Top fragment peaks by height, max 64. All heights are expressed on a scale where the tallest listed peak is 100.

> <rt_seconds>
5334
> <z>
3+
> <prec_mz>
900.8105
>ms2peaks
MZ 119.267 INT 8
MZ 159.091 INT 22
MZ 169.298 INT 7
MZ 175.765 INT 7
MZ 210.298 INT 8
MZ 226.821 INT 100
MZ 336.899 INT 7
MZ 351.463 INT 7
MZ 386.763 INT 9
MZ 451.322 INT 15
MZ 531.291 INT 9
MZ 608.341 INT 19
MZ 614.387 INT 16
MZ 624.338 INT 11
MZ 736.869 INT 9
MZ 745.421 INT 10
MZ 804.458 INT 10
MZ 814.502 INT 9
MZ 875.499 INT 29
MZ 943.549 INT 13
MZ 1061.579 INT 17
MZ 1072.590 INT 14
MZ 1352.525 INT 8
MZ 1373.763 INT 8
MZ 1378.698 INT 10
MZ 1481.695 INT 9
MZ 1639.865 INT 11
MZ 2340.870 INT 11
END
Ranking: {"[+304.2071]-AMTPVAWWMLHEETVYK[+304.2071]": "99%"}
Formula: C114[13C]14H192N24[15N]4O31S2 | Order not shown by the fragments: A1-T3, P4-V5, W8-M9, L10-H11, T14-V15
Ion assignments: [(159.09, "imm(W)"), (451.32, "y1+"), (608.34, "b3+"), (614.39, "y2+"), (804.46, "b5+"), (814.50, "y4+"), (875.50, "b6+"), (943.55, "y5+"), (1061.58, "b7+"), (1072.59, "y6+"), (1378.70, "b9+"), (1639.87, "y10+")]

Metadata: Protein cleavage by trypsin. Recorded on Orbitrap Fusion Lumos.